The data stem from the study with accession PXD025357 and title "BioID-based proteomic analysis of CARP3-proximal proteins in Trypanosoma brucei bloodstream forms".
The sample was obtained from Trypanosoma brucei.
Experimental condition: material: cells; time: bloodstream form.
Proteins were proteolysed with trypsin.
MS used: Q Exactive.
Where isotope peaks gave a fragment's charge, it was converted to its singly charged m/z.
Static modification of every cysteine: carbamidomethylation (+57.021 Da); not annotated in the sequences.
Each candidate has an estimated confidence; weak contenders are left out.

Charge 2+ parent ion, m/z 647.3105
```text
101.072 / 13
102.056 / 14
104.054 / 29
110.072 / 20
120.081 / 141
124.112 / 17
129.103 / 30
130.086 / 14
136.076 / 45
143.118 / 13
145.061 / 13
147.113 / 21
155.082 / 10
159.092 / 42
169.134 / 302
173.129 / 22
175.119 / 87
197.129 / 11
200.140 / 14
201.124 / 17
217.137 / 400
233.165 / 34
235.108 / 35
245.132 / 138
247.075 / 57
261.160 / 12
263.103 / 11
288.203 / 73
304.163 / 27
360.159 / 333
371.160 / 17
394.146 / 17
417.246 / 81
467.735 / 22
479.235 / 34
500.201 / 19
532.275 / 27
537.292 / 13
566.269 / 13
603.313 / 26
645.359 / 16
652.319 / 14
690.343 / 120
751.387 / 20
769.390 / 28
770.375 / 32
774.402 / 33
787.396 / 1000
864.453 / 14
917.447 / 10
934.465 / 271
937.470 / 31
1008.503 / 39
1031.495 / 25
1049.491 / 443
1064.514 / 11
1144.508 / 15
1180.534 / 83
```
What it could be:
1) IMDFPSADEIR [99%]
Modified residues: none
Theoretical neutral mass: 1292.6071 Da
Error: -0.5 ppm
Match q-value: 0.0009
Source protein: Kinesin-like protein (Tb10.61.1750, Q388B7)
Residues: 511-521
Taxon: Trypanosoma brucei
Cleavage: one end was not made by the enzyme
Stretches of unproven order: none
Annotated peaks:
102.056 → imm E
104.054 → imm M
120.081 → imm F
175.119 → y1
217.137 → a2
235.108 → DF-CO internal
245.132 → b2
247.075 → MD internal
263.103 → DF internal
288.203 → y2
360.159 → b3
371.160 → PSAD internal
394.146 → MDF internal
417.246 → y3
467.735 → y8^2+
500.201 → PSADE internal
532.275 → y4
603.313 → y5
690.343 → y6
769.390 → y7-H2O
770.375 → y7-NH3
787.396 → y7
934.465 → y8
1049.491 → y9
1180.534 → y10